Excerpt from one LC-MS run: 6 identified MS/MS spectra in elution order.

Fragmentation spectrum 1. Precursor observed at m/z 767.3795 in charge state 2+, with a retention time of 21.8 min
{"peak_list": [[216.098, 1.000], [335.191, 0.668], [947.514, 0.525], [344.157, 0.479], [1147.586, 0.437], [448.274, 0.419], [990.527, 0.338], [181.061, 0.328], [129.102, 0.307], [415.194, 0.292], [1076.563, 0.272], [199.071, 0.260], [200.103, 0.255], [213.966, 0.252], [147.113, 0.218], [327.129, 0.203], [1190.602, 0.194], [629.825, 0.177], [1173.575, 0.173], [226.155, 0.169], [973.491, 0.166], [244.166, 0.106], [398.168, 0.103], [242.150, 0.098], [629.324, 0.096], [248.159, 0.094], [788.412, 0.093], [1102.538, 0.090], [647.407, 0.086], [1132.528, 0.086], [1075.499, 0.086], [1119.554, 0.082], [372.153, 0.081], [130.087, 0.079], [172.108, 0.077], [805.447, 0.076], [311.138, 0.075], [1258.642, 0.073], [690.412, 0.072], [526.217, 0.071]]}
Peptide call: SQQAEGQDAK[Carbamyl]ISTK, probability 0.90
Chemical formula: C61H104N20O26
Protein match: RRM domain-containing protein (DPMN_017848, A0A9D4S7U8)
Location: 151-164
Observed mass: 1532.744 Da
Labelled peaks:
y1-H2O	129.102
y1-NH3	130.087
y1	147.113
QA-CO internal	172.108
b2-NH3	199.071
QA internal	200.103
b2	216.098
y2	248.159
b3-NH3	327.129
y3	335.191
b3	344.157
GQDA internal	372.153
b4-NH3	398.168
b4	415.194
y4	448.274
b5-H2O	526.217
y6	690.412
y7-NH3	788.412
y7	805.447
y9-NH3	973.491
y9	990.527
y10-NH3	1102.538
y10	1119.554
y11-NH3	1173.575
y11	1190.602

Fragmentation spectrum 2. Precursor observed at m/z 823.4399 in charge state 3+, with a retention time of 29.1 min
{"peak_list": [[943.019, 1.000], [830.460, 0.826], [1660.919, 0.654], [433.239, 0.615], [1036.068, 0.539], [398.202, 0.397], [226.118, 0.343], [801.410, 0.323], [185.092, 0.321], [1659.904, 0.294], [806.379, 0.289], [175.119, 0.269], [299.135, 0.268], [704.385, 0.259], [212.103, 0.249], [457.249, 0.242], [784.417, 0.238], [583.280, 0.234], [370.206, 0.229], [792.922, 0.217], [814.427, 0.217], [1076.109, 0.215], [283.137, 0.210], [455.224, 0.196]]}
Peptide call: SPNVGQPQPSPAKRPLPAPDTGQK with an M+1 precursor, probability 0.90
Chemical formula: C107H175N33O34
Protein match: C2 domain-containing protein (DPMN_030489, A0A9D4M0X9)
Location: 176-199
Observed mass: 2467.298 Da (M+1 peak)
Labelled peaks:
b2	185.092
PN internal	212.103
QP internal	226.118
GQP internal	283.137
b3	299.135
a4	370.206
b4	398.202
y4	433.239
b5	455.224
b6	583.280
y16^2	830.460
y18^2	943.019
y16	1659.904
y16 iso1	1660.919

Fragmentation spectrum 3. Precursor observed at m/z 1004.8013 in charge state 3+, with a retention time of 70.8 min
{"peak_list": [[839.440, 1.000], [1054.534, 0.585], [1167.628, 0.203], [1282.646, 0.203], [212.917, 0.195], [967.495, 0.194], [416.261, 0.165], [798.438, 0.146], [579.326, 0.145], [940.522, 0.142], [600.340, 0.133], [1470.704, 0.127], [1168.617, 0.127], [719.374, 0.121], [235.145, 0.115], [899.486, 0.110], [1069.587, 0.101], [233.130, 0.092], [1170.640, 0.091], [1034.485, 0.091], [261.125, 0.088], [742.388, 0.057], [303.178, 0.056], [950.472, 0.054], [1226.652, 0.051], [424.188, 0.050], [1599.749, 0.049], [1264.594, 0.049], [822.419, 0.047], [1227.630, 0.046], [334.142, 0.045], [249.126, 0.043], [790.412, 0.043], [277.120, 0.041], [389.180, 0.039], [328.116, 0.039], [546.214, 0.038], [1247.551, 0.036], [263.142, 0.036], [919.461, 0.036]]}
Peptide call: YVDKNVAEDETFEGMDISQPYYLQR with an M+2 precursor, probability 0.99
Chemical formula: C133H196N32O46S
Protein match: DNA replication licensing factor MCM4 (DPMN_179820, A0A9D4EHU2)
Location: 170-194
Observed mass: 3011.382 Da (M+2 peak)
Labelled peaks:
PY-CO internal	233.130
a2	235.145
TF internal	249.126
PY internal	261.125
b2	263.142
FE internal	277.120
y2	303.178
FEG internal	334.142
QPY internal	389.180
y3	416.261
PYY internal	424.188
y4	579.326
b6	719.374
y5	742.388
b7	790.412
y6-NH3	822.419
y6	839.440
b8	919.461
y7-NH3	950.472
y7	967.495
b9	1034.485
y8	1054.534
y9	1167.628
b11-NH3	1247.551
y10	1282.646
y12	1470.704
y13	1599.749

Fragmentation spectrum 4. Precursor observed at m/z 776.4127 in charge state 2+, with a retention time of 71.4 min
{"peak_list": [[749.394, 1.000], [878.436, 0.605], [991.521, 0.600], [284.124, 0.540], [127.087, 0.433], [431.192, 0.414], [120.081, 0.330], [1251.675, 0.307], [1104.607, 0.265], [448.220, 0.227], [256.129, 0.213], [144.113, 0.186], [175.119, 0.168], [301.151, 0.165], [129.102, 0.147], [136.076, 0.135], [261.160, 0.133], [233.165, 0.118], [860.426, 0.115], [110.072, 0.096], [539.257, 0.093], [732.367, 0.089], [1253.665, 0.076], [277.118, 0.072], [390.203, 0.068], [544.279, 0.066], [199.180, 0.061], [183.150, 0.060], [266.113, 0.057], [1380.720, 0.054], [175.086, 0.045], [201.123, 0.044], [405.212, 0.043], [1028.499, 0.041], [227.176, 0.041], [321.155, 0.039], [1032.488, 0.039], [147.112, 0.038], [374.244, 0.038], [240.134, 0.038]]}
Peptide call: K[Carbamyl]EFLIEPISNYR, probability 0.85
Chemical formula: C71H110N18O21
Protein match: Myosin motor domain-containing protein (DPMN_026642, A0A9D4RDQ0)
Location: 198-209
Observed mass: 1550.811 Da
Labelled peaks:
imm F	120.081
imm Y	136.076
a1	144.113
y1	175.119
LI-CO internal	199.180
IS internal	201.123
LI internal	227.176
FL-CO internal	233.165
FL internal	261.160
EF internal	277.118
b2-NH3	284.124
b2	301.151
y2-NH3	321.155
FLI internal	374.244
EFL internal	390.203
b3-NH3	431.192
b3	448.220
y4	539.257
b4-NH3	544.279
y6-NH3	732.367
y6	749.394
y7-H2O	860.426
y7	878.436
y8	991.521
y9	1104.607
y10	1251.675
y11	1380.720

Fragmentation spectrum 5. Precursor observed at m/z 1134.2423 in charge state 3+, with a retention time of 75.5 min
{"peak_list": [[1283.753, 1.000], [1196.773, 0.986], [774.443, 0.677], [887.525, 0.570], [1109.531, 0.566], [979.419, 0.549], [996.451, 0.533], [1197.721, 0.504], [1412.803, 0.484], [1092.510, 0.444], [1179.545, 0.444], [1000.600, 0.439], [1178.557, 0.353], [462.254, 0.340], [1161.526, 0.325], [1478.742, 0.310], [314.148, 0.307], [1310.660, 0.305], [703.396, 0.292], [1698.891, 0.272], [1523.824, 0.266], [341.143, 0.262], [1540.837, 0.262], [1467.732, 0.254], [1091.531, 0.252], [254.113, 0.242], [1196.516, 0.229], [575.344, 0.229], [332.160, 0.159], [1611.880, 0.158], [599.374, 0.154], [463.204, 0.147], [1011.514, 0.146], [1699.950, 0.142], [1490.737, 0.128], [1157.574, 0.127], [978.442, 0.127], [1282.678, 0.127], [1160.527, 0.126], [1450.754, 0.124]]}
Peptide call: QAGHSAASSAGALSPSSSFSAQESPVLLAQIDSLK with an M+1 precursor, probability 0.90
Chemical formula: C145H235N41O53
Protein match: Dynein associated protein domain-containing protein (DPMN_098472, A0A9D4LER7)
Location: 425-459
Observed mass: 3399.705 Da (M+1 peak)
Labelled peaks:
y4	462.254
b11^2	463.204
y5	575.344
y6	703.396
y7	774.443
y8	887.525
b12-H2O	978.442
b12-NH3	979.419
b12	996.451
y9	1000.600
b13-H2O	1091.531
b13-NH3	1092.510
b13	1109.531
b14-H2O	1178.557
b14-NH3	1179.545
y12	1283.753
y13	1412.803
y14-NH3	1523.824
y14	1540.837
y15	1611.880

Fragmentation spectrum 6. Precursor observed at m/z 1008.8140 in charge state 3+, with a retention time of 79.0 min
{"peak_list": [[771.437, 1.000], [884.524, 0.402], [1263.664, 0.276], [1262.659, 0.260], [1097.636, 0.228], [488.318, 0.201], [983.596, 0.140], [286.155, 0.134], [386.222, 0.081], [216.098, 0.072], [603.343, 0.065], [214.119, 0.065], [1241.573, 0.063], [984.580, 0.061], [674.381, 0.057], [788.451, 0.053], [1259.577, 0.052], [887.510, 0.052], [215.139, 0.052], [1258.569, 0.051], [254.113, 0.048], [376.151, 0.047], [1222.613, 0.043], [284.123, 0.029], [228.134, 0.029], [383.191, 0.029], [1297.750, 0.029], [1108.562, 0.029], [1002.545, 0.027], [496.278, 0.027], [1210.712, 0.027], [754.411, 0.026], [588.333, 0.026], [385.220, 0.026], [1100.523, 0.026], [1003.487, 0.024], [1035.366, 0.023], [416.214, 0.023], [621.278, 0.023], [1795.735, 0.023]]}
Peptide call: LSSQFEEEYHTDMESLNVLPADVLTR with an M+1 precursor, probability 0.90
Chemical formula: C131H203N33O47S
Protein match: Cysteine--tRNA ligase, cytoplasmic (DPMN_014890, A0A9D4NCL4)
Location: 211-236
Observed mass: 3023.420 Da (M+1 peak)
Labelled peaks:
NV internal	214.119
LT internal	215.139
SQ internal	216.098
LN internal	228.134
PAD internal	284.123
PADV internal	383.191
y7^2	386.222
b4	416.214
y4	488.318
PADVL internal	496.278
y5	603.343
y6	674.381
y7-NH3	754.411
y7	771.437
y8	884.524
y9	983.596
y10	1097.636
y11	1210.712
b22-H2O^2	1259.577
y12	1297.750
b15-H2O	1795.735

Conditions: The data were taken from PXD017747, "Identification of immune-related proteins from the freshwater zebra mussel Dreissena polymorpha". Organism(s): Dreissena polymorpha. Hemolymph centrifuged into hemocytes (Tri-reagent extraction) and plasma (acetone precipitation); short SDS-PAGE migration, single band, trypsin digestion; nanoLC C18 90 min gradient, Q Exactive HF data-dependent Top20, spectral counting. The proteins were cleaved with trypsin. Acquired on Q Exactive HF.